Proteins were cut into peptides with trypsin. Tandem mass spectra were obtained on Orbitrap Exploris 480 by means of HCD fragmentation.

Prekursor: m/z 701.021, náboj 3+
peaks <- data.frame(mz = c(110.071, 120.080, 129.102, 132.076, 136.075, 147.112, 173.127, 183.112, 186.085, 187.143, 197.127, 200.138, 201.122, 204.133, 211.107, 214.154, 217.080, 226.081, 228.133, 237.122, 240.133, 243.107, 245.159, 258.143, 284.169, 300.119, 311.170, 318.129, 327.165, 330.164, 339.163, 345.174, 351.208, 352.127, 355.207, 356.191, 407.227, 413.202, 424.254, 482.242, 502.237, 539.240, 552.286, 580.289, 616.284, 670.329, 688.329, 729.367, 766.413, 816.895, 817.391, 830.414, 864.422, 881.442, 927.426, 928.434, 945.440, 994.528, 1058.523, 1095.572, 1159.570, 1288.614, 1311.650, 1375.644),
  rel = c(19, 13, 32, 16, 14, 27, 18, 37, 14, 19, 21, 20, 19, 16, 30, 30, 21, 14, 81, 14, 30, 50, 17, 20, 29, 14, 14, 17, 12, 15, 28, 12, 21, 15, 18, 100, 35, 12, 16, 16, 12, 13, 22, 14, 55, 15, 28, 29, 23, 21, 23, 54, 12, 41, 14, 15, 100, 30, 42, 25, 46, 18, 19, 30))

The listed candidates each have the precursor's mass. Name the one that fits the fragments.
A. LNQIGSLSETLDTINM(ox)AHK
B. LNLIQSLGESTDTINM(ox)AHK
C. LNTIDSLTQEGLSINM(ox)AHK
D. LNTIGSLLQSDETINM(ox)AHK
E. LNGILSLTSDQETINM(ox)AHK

A: LNQIGSLSETLDTINM(ox)AHK. Matched b and y ion counts: 17 for A, 9 for B, 8 for C, 8 for D and 8 for E.

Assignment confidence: very strong, 99%
Annotation:
y8: 945.44
b3: 356.19
b2: 228.13
y5: 616.28
y7: 830.41
NQ internal: 243.11
y10: 1159.57
y9: 1058.52
y8-CH4SO: 881.44
SL-H2O internal: 183.11
y1-H2O: 129.10
IGS-H2O internal: 240.13
b2-NH3: 211.11
y12: 1375.64
y9-CH4SO: 994.53
y2: 284.17
y6: 729.37
y12^2: 688.33
b3-NH3: 339.16
y1: 147.11
y10-CH4SO: 1095.57
y15^2+i: 817.39
y7-CH4SO: 766.41
y5-CH4SO: 552.29
SE internal: 217.08
y15^2: 816.90
a2: 200.14
IGS internal: 258.14
imm(H): 110.07
SL internal: 201.12
y12-CH4SO: 1311.65
y3: 355.21
SL-CO internal: 173.13
y11: 1288.61
SET internal: 318.13
y8-H2O+i: 928.43
LSE internal: 330.16
SET-H2O internal: 300.12
y8-H2O: 927.43
y10^2: 580.29
GSLS internal: 345.17
y4: 502.24
y16-H2O^2: 864.42